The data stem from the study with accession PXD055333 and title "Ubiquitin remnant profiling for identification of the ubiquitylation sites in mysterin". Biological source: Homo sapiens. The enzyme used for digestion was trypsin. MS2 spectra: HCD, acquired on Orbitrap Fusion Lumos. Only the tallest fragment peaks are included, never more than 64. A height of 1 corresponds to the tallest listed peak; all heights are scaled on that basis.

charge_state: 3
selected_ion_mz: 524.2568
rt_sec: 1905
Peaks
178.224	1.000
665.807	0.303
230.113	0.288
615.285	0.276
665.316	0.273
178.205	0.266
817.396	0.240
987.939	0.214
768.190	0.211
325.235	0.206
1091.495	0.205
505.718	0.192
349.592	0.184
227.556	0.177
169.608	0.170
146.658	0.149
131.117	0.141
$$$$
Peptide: LQTHC[Carbamidomethyl]YK[GG]VHDR
Confidence: 0.60
Neutral mass: 1569.749 Da
Interpreted peaks: y7 at 1091.50; y9 2+ at 665.32